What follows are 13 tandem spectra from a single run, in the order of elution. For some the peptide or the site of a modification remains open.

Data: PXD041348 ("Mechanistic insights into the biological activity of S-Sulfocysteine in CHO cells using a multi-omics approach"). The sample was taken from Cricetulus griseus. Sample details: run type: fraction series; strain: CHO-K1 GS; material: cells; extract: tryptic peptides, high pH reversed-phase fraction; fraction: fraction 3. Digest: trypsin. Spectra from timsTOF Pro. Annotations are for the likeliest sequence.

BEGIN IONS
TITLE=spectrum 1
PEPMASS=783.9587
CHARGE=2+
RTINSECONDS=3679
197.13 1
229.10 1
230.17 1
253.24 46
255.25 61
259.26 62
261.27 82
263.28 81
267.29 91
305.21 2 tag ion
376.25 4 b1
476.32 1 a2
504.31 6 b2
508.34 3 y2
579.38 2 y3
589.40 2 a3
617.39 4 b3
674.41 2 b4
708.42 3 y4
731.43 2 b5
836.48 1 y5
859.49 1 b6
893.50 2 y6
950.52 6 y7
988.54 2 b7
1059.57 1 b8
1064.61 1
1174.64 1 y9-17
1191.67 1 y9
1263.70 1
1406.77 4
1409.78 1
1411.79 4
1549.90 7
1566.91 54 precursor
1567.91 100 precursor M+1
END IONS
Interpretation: [TMTpro]-AQIGGQEAGK[TMTpro] (90%)
Error: +0.4 ppm
Share of listed intensity explained: 31%
Backbone bonds with an ion: 8 of 9
Observed mass: 1565.903 Da
Residues the ladder does not order: G9-K10

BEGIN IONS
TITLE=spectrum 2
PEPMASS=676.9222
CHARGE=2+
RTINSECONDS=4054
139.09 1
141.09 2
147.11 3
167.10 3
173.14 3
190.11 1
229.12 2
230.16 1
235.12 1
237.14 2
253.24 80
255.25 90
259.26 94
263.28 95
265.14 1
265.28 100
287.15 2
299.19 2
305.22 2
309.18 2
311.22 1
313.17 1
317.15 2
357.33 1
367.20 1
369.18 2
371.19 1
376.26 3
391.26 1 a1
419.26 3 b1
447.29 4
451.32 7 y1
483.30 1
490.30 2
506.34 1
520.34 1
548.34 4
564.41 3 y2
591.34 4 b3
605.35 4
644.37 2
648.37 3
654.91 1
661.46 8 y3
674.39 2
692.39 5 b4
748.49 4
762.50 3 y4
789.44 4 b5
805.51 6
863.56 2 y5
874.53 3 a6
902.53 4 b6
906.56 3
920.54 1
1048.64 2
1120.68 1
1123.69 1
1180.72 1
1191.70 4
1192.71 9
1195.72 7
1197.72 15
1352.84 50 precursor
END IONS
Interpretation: [TMTpro]-NATTPLK[TMTpro] (90%)
Error: -1.6 ppm
Share of listed intensity explained: 15%
Backbone bonds with an ion: 6 of 6
Observed mass: 1351.830 Da
Residues the ladder does not order: none

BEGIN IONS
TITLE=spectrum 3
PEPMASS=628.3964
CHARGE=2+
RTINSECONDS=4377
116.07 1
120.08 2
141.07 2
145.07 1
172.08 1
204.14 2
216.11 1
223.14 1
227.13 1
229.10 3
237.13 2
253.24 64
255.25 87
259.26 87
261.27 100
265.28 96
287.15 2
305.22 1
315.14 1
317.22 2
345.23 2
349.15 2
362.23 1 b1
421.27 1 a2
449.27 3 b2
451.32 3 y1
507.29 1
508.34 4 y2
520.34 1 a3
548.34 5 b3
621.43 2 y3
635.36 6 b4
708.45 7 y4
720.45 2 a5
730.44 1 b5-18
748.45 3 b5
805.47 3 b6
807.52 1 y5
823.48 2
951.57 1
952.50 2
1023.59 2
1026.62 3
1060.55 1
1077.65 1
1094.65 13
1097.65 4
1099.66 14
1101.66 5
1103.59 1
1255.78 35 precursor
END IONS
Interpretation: [TMTpro]-GSVSLGK[TMTpro] (90%)
Error: -0.8 ppm
Share of listed intensity explained: 13%
Backbone bonds with an ion: 6 of 6
Species: Cricetulus griseus
Observed mass: 1254.778 Da
Residues the ladder does not order: none

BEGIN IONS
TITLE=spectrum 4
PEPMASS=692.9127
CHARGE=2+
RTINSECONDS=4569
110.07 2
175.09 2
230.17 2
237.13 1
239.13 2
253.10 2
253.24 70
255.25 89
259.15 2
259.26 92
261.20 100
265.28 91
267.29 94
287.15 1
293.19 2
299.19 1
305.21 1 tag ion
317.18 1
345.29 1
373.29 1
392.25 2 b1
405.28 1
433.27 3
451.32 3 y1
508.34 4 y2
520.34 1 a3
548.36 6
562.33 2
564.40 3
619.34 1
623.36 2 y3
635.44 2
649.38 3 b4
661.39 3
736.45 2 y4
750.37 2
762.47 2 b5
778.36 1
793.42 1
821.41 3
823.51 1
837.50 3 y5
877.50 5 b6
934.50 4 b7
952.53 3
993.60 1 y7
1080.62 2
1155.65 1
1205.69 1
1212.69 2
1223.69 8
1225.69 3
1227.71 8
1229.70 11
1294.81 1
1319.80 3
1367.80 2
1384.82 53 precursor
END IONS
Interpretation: [TMTpro]-SGVTLDGK[TMTpro] (90%)
Error: -8.0 ppm
Share of listed intensity explained: 12%
Backbone bonds with an ion: 6 of 7
Species: Cricetulus griseus
Observed mass: 1383.811 Da
Residues the ladder does not order: G2-V3

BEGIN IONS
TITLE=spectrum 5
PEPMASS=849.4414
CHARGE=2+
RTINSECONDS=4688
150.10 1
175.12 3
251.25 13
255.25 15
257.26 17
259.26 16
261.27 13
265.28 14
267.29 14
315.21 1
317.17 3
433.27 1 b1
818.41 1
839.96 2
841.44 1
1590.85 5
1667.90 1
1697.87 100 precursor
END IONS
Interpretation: [TMTpro]-QWSLASSQTTER (60%)
Observed mass: 1696.868 Da

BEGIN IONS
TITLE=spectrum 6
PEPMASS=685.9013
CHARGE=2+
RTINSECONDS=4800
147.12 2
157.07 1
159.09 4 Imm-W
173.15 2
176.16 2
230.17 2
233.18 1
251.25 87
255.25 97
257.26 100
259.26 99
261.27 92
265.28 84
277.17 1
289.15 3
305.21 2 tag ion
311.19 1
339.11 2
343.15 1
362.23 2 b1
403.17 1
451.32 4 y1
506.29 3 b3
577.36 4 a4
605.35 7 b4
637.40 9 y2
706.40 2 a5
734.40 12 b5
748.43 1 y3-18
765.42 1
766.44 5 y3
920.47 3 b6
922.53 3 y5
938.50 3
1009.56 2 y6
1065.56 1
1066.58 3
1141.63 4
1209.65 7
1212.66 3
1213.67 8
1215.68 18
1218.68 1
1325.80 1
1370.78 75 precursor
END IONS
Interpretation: [TMTpro]-GSGVEWK[TMTpro] (90%)
Error: +2.2 ppm
Share of listed intensity explained: 18%
Backbone bonds with an ion: 6 of 6
Observed mass: 1369.788 Da
Residues the ladder does not order: none

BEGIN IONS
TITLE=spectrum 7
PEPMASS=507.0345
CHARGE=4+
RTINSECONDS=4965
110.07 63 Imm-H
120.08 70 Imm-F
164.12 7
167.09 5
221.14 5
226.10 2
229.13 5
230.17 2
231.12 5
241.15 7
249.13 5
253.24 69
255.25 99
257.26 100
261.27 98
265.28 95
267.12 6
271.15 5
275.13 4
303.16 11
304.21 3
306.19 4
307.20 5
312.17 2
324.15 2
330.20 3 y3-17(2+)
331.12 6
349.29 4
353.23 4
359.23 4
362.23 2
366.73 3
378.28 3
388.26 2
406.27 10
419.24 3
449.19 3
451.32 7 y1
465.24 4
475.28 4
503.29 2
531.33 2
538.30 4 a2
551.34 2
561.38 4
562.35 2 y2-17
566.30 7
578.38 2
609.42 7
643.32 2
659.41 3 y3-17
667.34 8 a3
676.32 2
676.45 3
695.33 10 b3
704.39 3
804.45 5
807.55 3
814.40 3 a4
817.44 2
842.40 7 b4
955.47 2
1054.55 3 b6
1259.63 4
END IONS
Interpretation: [TMTpro]-TC[Carbamidomethyl]EFIVHSAPQK[TMTpro] (90%)
Error: +3.9 ppm
Share of listed intensity explained: 22%
Backbone bonds with an ion: 4 of 11
Observed mass: 2024.109 Da
Residues the ladder does not order: T1-E3, I5-V6, H7-Q11

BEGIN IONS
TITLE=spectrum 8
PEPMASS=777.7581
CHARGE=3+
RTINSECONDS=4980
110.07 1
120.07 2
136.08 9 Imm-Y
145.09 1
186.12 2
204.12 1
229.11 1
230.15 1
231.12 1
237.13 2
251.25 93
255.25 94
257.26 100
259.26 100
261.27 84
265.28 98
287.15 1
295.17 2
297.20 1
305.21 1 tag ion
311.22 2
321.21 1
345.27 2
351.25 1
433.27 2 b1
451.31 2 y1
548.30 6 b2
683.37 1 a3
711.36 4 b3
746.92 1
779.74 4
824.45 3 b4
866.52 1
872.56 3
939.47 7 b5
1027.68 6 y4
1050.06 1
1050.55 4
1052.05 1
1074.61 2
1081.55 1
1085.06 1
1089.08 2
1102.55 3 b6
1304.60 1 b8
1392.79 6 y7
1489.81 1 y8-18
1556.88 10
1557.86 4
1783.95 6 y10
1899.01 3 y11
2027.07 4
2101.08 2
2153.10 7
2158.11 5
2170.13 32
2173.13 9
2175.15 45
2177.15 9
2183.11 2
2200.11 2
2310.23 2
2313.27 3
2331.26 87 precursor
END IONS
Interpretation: [TMTpro]-QDYIDYSDSGK[TMTpro]K[TMTpro] (90%)
Error: -2.2 ppm
Share of listed intensity explained: 16%
Backbone bonds with an ion: 8 of 11
Observed mass: 2330.252 Da
Residues the ladder does not order: S7-D8, S9-K11

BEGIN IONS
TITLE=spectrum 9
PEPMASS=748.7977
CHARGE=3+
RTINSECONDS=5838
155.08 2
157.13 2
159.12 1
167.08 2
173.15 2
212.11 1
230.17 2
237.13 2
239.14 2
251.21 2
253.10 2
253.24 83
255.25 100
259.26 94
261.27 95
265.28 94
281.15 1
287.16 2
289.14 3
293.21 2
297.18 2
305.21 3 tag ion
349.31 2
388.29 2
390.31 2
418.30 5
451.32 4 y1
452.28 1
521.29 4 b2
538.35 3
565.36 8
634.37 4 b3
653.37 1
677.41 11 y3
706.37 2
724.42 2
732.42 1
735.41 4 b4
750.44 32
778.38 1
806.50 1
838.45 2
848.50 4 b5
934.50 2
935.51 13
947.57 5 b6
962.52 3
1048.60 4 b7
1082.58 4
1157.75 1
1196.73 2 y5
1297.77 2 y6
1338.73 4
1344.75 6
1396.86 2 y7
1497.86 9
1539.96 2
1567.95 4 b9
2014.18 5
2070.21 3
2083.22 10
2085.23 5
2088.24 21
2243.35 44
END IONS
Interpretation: [TMTpro]-SEITLVTSK[TMTpro]PEK[TMTpro] (90%)
Error: +6.9 ppm
Share of listed intensity explained: 7%
Backbone bonds with an ion: 8 of 11
Observed mass: 2243.371 Da
Residues the ladder does not order: S1-E2, S8-K9, P10-E11

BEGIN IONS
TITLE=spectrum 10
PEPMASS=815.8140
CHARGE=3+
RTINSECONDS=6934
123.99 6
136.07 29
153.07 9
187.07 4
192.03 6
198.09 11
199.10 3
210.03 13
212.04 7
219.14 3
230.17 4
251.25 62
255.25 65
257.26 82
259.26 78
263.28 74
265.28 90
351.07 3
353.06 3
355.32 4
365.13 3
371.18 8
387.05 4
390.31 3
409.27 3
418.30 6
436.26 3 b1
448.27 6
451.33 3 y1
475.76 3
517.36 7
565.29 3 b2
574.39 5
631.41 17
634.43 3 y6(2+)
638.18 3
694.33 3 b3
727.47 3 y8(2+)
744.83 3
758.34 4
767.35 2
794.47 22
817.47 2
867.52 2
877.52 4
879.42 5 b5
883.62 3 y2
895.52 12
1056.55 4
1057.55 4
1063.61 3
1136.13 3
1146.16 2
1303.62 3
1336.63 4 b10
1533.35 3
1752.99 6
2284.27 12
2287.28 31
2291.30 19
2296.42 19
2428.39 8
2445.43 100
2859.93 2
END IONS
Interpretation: [TMTpro]-MEEQGLADASLLK[TMTpro]K[TMTpro] (90%)
Error: +2.9 ppm
Share of listed intensity explained: 3%
Backbone bonds with an ion: 9 of 13
Observed mass: 2444.420 Da
Residues the ladder does not order: Q4-G5, A7-D8, A9-S10

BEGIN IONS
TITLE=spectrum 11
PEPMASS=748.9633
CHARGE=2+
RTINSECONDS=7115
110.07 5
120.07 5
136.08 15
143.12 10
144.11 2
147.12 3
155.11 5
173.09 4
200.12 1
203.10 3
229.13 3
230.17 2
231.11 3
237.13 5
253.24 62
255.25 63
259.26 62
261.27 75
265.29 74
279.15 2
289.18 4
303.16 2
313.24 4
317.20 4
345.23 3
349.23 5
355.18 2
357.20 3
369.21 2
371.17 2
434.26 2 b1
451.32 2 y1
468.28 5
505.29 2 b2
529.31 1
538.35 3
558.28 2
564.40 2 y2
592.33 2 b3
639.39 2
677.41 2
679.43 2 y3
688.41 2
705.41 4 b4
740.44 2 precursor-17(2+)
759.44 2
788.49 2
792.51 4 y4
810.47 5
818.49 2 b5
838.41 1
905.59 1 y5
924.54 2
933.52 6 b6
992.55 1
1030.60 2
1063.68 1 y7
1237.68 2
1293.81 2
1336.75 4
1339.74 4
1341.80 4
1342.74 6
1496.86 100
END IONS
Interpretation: [TMTpro]-EASLLDLK[TMTpro] (90%)
Error: +0.9 ppm
Share of listed intensity explained: 5%
Backbone bonds with an ion: 7 of 7
Species: Cricetulus griseus
Observed mass: 1495.912 Da
Residues the ladder does not order: none

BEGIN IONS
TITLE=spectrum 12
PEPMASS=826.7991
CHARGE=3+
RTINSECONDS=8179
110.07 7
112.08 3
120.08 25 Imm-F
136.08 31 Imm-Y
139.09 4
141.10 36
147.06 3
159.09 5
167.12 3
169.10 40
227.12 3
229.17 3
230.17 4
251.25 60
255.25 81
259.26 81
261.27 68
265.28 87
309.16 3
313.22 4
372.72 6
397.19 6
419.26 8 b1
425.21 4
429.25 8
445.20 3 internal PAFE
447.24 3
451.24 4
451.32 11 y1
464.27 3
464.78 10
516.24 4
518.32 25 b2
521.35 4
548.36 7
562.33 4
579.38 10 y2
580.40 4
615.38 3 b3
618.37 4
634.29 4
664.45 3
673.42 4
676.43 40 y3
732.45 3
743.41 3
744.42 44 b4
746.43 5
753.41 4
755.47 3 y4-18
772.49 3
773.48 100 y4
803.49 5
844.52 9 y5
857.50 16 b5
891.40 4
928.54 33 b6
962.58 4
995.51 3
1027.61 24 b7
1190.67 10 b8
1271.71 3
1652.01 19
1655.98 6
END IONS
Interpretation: [TMTpro]-NVPEIAVYPAFEAPPQK[TMTpro] (99%)
Error: -2.4 ppm
Share of listed intensity explained: 38%
Backbone bonds with an ion: 13 of 16
Species: Cricetulus griseus
Observed mass: 2477.375 Da
Residues the ladder does not order: P9-E12

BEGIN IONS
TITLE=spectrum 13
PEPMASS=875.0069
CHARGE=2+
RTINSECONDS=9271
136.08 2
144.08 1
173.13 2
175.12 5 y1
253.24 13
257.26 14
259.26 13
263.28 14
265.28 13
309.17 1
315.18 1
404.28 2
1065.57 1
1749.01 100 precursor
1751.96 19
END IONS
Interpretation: [TMTpro]-SLSILSLAENEIR (60%)
Observed mass: 1747.999 Da